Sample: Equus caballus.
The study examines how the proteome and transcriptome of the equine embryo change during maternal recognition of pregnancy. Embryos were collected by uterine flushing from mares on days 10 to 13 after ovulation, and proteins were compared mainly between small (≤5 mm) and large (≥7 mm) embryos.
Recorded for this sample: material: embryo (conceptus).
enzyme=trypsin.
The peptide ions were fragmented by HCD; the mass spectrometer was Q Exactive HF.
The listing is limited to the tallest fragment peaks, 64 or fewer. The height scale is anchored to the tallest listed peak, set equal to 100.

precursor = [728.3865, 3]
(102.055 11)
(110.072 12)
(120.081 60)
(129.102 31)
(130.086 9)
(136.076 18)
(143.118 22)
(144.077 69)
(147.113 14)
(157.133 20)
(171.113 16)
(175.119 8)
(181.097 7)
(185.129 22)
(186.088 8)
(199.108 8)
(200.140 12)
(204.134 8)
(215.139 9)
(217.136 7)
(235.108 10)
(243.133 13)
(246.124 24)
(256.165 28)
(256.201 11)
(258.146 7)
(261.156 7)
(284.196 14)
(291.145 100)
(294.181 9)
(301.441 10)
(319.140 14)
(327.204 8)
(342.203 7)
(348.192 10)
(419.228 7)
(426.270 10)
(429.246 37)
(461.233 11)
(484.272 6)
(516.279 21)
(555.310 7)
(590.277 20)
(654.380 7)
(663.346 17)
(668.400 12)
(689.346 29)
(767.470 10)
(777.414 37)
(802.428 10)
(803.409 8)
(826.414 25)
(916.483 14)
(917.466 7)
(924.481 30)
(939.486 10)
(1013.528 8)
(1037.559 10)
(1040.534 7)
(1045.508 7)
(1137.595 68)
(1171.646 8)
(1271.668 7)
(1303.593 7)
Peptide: VAIAALEVLEEENLVENAEK
Confidence: 0.99
Modified residues: none
Mass error: +0.4 ppm
Peak annotations: 147.113 is y1; 461.233 is y4; 590.277 is y5; 689.346 is y6; 802.428 is y7; 916.483 is y8; 1045.508 is y9; 1303.593 is y11; 171.113 is b2; 284.196 is b3; 426.270 is b5; 668.400 is b7; 767.470 is b8; 129.102 is y1-H2O; 130.086 is y1-NH3; 258.146 is y2-H2O; 143.118 is a2; 256.201 is a3; 256.165 is int(AIA); 327.204 is int(NLV); 342.203 is int(LEV); 102.055 is immonium E